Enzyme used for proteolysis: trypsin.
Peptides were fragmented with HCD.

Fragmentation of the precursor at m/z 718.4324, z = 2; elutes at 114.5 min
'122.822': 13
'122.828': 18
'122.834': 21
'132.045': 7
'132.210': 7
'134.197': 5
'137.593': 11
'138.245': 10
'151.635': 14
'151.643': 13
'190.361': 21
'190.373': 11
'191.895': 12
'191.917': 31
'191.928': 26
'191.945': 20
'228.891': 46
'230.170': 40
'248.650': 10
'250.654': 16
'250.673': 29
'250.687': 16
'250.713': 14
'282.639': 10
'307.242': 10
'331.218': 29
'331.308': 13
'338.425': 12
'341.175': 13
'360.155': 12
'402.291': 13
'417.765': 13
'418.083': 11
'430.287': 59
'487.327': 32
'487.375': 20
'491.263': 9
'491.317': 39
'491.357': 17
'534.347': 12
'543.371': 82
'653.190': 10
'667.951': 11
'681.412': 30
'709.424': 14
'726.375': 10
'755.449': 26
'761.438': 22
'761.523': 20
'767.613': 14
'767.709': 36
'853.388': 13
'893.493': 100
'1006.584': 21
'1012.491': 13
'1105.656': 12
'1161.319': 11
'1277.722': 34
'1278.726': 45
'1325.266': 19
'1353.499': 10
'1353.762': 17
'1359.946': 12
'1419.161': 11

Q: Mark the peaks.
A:
y3+ 534.347
y4+ 681.412
y6+ 893.493
y7+ 1006.584
y8+ 1105.656
b1+ 331.218
b2+ 430.287
b3+ 543.371
b5+ 755.449
a2+ 402.291
prec-H2O++ 709.424
int. PDF 360.155
cleaved tag 230.170

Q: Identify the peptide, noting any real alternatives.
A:
#1 (+229.16)-TVLPDFTGK(+229.16) | 0.99

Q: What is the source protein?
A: SAM-dependent methyltransferase (BWR10_02405, A0A807RQY0), residues 35 to 43 (shared; other genes: 3).